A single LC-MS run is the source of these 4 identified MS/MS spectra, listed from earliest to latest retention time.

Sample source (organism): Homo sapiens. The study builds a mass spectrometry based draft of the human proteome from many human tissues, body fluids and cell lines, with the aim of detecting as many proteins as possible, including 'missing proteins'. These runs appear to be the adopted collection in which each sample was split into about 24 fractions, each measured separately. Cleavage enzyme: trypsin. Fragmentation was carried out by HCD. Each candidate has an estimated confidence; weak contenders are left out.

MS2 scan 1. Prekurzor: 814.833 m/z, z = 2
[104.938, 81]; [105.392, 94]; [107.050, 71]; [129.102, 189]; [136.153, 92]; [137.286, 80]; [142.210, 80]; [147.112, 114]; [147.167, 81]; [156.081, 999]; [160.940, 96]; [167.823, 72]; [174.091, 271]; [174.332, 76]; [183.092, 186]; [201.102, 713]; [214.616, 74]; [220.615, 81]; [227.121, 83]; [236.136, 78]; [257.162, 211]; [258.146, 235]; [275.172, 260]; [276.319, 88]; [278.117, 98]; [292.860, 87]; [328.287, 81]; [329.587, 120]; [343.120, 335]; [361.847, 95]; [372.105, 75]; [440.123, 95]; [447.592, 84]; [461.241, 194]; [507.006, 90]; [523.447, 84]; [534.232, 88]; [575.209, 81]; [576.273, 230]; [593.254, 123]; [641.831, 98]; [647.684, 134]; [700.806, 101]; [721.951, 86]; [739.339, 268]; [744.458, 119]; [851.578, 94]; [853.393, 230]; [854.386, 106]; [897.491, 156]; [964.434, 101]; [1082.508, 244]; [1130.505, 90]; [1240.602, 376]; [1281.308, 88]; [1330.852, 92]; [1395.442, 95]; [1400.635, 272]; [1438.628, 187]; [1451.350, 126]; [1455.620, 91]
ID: [+42.0106]-WC[+57.0215]GTTQNYDADQK, fairly high
Peaks accounted for:
y1 147.112
a1 201.102
y2-H2O 257.162
y2-NH3 258.146
y2 275.172
y4 461.241
y5 576.273
y12^2+ 700.806
y6 739.339
y7 853.393
y9 1082.508

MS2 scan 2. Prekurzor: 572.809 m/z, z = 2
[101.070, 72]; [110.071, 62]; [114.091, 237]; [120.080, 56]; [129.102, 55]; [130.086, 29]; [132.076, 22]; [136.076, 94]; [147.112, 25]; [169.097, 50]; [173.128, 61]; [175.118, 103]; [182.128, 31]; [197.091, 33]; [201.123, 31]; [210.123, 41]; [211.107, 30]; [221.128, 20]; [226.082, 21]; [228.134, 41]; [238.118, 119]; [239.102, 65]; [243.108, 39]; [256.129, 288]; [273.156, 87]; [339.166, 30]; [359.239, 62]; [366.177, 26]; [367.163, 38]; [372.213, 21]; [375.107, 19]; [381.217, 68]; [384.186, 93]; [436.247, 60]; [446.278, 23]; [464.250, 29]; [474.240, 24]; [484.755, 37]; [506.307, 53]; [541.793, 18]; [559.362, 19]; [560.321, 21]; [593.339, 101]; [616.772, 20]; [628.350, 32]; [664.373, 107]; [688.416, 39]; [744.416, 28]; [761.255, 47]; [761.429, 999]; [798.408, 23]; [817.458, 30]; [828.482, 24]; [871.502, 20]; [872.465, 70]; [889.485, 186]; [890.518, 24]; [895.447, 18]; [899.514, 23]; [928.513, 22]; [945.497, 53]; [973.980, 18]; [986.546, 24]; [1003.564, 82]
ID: [+42.0106]-VNQPASFAIR, high
Peaks accounted for:
imm(Q) 101.070
a1 114.091
imm(F) 120.080
int(PA) 169.097
y1 175.118
a2 228.134
b2-H2O 238.118
b2-NH3 239.102
int(NQ) 243.108
b2 256.129
y3 359.239
b3-H2O 366.177
b3-NH3 367.163
y7-H2O^2+ 372.213
y7^2+ 381.217
b3 384.186
y4 506.307
y5 593.339
y6 664.373
y7 761.429
y8-NH3 872.465
y8 889.485

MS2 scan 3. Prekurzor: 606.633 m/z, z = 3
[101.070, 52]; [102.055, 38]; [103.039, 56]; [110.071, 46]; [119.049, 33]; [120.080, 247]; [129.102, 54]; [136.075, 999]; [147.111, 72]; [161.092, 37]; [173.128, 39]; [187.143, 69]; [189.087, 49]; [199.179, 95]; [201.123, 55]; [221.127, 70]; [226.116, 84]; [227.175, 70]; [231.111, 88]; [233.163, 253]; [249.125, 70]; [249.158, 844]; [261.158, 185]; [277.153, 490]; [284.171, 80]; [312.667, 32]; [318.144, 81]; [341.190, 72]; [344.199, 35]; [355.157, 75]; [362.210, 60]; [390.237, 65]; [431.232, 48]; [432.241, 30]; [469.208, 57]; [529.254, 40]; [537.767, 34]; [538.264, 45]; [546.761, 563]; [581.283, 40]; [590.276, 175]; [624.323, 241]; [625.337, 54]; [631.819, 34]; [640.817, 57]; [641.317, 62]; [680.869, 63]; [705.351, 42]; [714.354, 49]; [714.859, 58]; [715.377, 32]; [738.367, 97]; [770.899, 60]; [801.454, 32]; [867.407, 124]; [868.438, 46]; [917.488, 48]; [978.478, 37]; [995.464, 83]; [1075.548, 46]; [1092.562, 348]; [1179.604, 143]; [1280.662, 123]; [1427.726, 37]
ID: YLLFTSPQENPWGHK with an M+1 precursor, fairly high
Peaks accounted for:
imm(Q) 101.070
imm(E) 102.055
imm(H) 110.071
imm(F) 120.080
y1-H2O 129.102
imm(Y) 136.075
y1 147.111
int(TS-CO) 161.092
int(TS) 189.087
int(LL-CO) 199.179
int(FT-CO) 221.127
int(PQ) 226.116
int(LL) 227.175
int(FT-H2O) 231.111
int(LF-CO) 233.163
int(FT) 249.125
a2 249.158
int(LF) 261.158
b2 277.153
y2 284.171
y5^2+ 312.667
y3 341.190
int(PQE) 355.157
b3 390.237
y9^2+ 546.761
y10-H2O^2+ 581.283
y10^2+ 590.276
y5 624.323
y6 738.367
y7 867.407
y8 995.464

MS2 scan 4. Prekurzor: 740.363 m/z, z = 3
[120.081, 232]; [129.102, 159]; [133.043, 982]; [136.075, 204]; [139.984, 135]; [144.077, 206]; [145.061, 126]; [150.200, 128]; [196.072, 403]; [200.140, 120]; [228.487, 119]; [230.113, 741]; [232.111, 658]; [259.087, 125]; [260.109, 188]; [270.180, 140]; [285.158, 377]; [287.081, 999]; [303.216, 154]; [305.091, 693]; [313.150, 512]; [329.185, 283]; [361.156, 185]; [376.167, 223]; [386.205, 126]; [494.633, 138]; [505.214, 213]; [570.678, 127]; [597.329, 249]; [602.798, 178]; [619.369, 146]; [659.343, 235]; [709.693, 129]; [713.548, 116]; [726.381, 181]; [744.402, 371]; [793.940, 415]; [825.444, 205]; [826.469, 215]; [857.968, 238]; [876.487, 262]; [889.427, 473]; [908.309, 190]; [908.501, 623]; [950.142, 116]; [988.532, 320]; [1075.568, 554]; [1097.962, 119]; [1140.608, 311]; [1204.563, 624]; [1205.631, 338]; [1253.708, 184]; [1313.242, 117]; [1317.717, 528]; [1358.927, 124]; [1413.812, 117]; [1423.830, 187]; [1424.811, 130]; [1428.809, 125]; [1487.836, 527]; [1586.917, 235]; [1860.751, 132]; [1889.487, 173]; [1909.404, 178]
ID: GSC[+57.0215]VTQVGLLESVYEM[+15.9949]FRK, fairly high
Peaks accounted for:
imm(F) 120.081
y1-H2O 129.102
imm(C(cam)) 133.043
imm(Y) 136.075
b2 145.061
int(VGL) 270.180
int(QVG) 285.158
b3-H2O 287.081
y2 303.216
b3 305.091
int(VTQ) 329.185
int(C[+57.0215]VT) 361.156
int(TQVG) 386.205
b5 505.214
y4 597.329
y9^2+ 602.798
y6 889.427
y9 1204.563